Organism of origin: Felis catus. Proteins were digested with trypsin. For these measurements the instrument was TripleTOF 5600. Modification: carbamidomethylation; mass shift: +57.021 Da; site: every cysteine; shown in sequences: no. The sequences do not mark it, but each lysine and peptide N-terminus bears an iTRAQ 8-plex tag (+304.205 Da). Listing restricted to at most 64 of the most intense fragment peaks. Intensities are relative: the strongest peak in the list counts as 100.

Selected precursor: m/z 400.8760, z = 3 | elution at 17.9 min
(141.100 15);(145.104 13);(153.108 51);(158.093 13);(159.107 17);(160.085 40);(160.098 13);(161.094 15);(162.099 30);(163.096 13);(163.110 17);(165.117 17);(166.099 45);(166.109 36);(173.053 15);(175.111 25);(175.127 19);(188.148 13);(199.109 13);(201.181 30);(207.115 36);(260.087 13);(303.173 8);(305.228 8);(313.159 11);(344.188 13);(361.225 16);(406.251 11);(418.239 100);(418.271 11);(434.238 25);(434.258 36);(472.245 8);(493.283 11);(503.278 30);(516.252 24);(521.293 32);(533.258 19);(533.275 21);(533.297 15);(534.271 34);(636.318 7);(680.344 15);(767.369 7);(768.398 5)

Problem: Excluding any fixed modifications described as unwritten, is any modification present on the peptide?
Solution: No, none to report.

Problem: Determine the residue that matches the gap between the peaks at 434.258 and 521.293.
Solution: The interval measures 87.035 and matches serine (S), residue mass 87.032.

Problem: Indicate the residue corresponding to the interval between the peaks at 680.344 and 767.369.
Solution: The residue matching the gap of 87.025 is serine (S), residue mass 87.032.

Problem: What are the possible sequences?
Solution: ESFDGSVR, probability 99%

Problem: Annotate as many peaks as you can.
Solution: 361.225 [y3], 418.239 [y4], 533.275 [y5], 680.344 [y6], 767.369 [y7], 434.258 [b1], 521.293 [b2], 158.093 [y1-17], 344.188 [y3-17], 516.252 [y5-17], 503.278 [b2-18], 493.283 [a2]

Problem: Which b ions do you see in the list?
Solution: b1 and b2.